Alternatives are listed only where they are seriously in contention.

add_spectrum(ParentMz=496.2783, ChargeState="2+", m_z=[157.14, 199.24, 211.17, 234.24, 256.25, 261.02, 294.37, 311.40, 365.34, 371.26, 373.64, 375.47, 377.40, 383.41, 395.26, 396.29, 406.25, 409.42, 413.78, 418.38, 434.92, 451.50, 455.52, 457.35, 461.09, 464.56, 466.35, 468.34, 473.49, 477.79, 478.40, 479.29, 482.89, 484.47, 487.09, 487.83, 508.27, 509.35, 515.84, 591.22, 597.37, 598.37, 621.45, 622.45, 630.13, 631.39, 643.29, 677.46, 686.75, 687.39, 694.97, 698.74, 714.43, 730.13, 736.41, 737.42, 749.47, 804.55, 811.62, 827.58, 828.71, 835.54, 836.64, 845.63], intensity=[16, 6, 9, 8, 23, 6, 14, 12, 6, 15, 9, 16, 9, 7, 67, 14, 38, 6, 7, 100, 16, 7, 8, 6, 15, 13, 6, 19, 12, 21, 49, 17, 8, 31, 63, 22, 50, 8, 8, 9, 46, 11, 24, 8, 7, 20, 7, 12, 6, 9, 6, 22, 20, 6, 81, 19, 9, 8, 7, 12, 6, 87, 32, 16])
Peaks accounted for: {"294.37": "y(2) +M[Oxidation]K", "395.26": "y(3) +T", "508.27": "y(4) +I", "621.45": "y(5) +L", "311.40": "y(5)++", "736.41": "y(6) +D", "835.54": "y(7) +V", "418.38": "y(7)++", "157.14": "b(2) +GV", "256.25": "b(3) +V", "371.26": "b(4) +D", "484.47": "b(5) +L", "597.37": "b(6) +I", "845.63": "b(8) +TM[Oxidation]", "466.35": "b(5)-H2O", "827.58": "b(8)-H2O", "487.09": "precursor-H2O++", "396.29": "y(3) iso1", "509.35": "y(4) iso1", "598.37": "b(6) iso1", "622.45": "y(5) iso1", "737.42": "y(6) iso1", "828.71": "b(8)-H2O iso1", "836.64": "y(7) iso1"}
Candidate sequences:
1. GVVDLITM[Oxidation]K (near certain)
Modified residues: oxidation on M8 | Theoretical neutral mass: 990.5420 Da | Mass error: +0.1 ppm | Backbone bonds with an ion: 7 of 8 | Observed mass: 990.542 Da | Residues the ladder does not order: G1-V2

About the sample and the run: Organisms in this study: Bathymodiolus thermophilus and Bathymodiolus azoricus. The sample: material: gill tissue. Proteins were proteolysed with trypsin. Low-resolution MS/MS; allow 0.5 m/z on fragment masses.